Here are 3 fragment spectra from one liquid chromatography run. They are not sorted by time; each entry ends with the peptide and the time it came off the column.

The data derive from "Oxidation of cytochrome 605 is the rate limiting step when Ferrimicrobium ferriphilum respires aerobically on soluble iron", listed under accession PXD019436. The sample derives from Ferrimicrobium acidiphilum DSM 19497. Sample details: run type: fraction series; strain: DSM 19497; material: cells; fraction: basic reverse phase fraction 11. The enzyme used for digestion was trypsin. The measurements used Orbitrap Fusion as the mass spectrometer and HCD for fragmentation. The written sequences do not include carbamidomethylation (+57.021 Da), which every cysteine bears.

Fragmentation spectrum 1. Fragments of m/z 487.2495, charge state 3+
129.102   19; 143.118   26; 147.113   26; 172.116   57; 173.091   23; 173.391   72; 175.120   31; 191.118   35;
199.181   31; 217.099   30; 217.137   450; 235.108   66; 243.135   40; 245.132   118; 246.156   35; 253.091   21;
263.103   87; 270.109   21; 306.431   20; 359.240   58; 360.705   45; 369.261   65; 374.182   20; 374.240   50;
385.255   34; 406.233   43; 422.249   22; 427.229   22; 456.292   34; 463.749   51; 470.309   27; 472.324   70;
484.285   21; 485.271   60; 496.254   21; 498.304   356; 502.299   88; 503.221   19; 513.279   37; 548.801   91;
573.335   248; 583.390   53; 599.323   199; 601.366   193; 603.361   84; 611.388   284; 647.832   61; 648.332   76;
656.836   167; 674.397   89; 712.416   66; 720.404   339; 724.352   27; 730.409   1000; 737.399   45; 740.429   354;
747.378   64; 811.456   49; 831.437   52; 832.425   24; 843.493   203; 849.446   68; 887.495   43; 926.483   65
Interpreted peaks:
175.120	y1 +R
385.255	y3 +PL
456.292	y4 +A
603.361	y5 +F
674.397	y6 +A
811.456	y7 +H
406.233	y7 2+
926.483	y8 +D
463.749	y8 2+
513.279	y9 2+ +V
548.801	y10 2+ +A
599.323	y11 2+ +T
656.836	y12 2+ +D
263.103	b2 +FD
647.832	y12-H2O 2+
235.108	a2
648.332	y12-H2O 2+ isotope
Call: FDTAVDHAFAPLR
Confidence in the match: firm
Close rivals: none
Eluted at 30.6 min

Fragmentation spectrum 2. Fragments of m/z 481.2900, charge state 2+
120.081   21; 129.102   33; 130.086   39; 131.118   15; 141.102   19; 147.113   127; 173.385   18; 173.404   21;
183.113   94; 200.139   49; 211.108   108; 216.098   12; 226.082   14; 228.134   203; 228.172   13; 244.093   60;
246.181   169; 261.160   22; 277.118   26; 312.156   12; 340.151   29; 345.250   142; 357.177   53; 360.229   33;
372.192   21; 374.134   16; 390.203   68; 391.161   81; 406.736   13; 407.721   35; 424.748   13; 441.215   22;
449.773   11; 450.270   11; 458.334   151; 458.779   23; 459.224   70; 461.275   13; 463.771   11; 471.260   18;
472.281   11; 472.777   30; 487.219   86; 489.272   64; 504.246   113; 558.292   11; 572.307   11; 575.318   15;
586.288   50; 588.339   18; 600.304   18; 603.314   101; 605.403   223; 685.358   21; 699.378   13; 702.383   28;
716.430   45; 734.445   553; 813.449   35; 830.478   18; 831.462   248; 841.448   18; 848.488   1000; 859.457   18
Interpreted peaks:
147.113	y1 +K
246.181	y2 +V
345.250	y3 +V
458.334	y4 +L
605.403	y5 +F
734.445	y6 +E
848.488	y7 +N
424.748	y7 2+
228.134	b2 +IN
357.177	b3 +E
504.246	b4 +F
129.102	y1-H2O
130.086	y1-NH3
228.172	y2-H2O
716.430	y6-H2O
830.478	y7-H2O
831.462	y7-NH3
211.108	b2-NH3
340.151	b3-NH3
487.219	b4-NH3
600.304	b5-NH3
699.378	b6-NH3
200.139	a2
472.281	p-H2O 2+
472.777	p-NH3 2+
216.098	NE-CO internal
226.082	NE-H2O internal
244.093	NE internal
261.160	FL internal
277.118	EF internal
360.229	FLV internal
372.192	EFL-H2O internal
390.203	EFL internal
391.161	NEF internal
489.272	EFLV internal
120.081	immonium F
Call: INEFLVVK
Confidence in the match: firm
Close rivals: none
Eluted at 30.2 min

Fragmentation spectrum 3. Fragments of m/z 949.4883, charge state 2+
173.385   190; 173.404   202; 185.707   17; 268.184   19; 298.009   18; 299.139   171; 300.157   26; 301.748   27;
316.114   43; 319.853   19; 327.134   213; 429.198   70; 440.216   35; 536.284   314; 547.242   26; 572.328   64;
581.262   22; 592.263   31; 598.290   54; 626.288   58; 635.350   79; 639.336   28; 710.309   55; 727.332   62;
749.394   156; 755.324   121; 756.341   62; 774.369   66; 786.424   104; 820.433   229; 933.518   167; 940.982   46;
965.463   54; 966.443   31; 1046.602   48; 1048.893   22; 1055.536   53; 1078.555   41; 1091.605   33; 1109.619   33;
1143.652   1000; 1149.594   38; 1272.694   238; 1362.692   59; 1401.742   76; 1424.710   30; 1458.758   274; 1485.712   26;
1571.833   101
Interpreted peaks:
536.284	y4
635.350	y5 +V
749.394	y6 +N
820.433	y7 +A
933.518	y8 +L
1046.602	y9 +I
1143.652	y10 +P
572.328	y10 2+
1272.694	y11 +E
1401.742	y12 +E
1458.758	y13 +G
1571.833	y14 +L
786.424	y14 2+
327.134	b2 +YY
440.216	b3 +L
626.288	b5 +GE
755.324	b6 +E
965.463	b8 +PI
1078.555	b9 +L
1149.594	b10 +A
1362.692	b12 +NV
299.139	a2
598.290	a5
727.332	a6
940.982	p-NH3 2+
300.157	LGE internal
316.114	GEE internal
429.198	LGEE internal
Call: YYLGEEPILANVPTYR
Confidence in the match: firm
Close rivals: none
Eluted at 38.1 min